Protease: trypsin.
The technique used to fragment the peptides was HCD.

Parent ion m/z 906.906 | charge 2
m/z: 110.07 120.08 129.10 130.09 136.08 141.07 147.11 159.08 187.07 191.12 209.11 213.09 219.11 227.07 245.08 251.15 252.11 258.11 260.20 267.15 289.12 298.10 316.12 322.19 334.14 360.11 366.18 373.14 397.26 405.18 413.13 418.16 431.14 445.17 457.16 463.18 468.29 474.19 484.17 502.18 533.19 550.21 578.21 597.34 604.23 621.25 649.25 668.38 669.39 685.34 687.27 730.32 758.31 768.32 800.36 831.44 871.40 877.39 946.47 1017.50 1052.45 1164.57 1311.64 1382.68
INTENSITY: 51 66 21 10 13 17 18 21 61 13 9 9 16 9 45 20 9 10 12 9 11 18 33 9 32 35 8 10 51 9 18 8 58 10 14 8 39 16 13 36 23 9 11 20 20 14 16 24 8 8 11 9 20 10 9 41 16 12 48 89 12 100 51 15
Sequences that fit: {"ADEDAFFADYAEAHLK": "confident"}
Modified residues: none
Formula: C82H113N19O28
Monoisotopic mass: 1811.8002 Da
Intensity explained: 81%
Cleavages seen: 15 of 15
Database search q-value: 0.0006
Peptide ends: one end was not made by the enzyme
Residues the ladder does not order: none
Fragment matches:
1164.57  y10
1017.50  y9
120.08  imm(F)
187.07  b2
431.14  b4
397.26  y3
1311.64  y11
110.07  imm(H)
946.47  y8
245.08  DE internal
831.44  y7
468.29  y4
502.18  b5
360.11  DED internal
316.12  b3
334.14  DAF internal
668.38  y6
159.08  a2
129.10  y1-H2O
597.34  y5
251.15  HL internal
298.10  b3-H2O
413.13  b4-H2O
147.11  y1
219.11  AF internal
871.40  y15^2
474.19  a5
649.25  b6
1382.68  y12
621.25  a6
484.17  b5-H2O
136.08  imm(Y)
191.12  AF-CO internal
260.20  y2
130.09  y1-NH3
322.19  AHL internal
209.11  AH internal
227.07  DE-H2O internal
463.18  EDAF internal
366.18  AFF internal